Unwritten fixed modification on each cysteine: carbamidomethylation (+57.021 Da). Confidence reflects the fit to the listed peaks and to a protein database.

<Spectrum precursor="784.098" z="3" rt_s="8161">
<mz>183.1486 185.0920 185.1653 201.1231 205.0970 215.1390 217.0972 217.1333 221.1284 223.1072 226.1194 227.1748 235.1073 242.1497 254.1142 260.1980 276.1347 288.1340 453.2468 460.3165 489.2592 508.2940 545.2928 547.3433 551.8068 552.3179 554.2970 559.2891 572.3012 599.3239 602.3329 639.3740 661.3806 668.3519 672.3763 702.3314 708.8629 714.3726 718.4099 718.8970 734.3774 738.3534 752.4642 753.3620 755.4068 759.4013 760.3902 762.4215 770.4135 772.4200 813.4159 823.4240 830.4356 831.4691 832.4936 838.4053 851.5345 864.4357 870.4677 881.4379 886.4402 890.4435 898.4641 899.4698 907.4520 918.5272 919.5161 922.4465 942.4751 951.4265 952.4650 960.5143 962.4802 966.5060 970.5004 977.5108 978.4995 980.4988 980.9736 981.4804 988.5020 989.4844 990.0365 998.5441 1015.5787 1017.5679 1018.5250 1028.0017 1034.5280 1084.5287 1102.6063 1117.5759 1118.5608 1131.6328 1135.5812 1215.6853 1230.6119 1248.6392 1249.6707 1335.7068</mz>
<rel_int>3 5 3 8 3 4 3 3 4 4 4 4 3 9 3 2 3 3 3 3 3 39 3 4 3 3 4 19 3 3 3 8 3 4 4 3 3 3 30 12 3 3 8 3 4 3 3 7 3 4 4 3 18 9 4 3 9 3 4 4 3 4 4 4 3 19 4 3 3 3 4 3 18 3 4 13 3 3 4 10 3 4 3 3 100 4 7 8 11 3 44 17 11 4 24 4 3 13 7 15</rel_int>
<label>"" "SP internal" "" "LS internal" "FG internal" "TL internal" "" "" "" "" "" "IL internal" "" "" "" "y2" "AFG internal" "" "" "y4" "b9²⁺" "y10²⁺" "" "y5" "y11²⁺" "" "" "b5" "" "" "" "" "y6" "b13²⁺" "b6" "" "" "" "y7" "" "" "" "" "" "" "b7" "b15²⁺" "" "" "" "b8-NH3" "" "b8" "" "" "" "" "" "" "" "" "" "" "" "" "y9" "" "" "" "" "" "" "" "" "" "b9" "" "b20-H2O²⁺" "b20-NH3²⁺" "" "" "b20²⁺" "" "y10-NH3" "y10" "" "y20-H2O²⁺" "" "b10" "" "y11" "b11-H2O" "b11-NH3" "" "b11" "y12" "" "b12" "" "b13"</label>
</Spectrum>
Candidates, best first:
1. KPAFN[+0.9840]LSAFGTLSPSLGNSSILK 0.99
Mods: deamidation on N5
Calculated monoisotopic mass: 2349.2580 Da
Intensity explained: 63%
Species: Homo sapiens
Neutral mass: 2349.272 Da
Order not shown by the fragments: K1-N5, L22-K23

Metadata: The biological source of the sample is Homo sapiens. Recorded for this sample: run type: fraction series; material: cell lysate tryptic digest; method: 2D SCX-RP UHPLC-MS/MS, long gradients; fraction: SCX 500 mM salt step. Proteins were digested with trypsin. MS/MS fragmentation: HCD.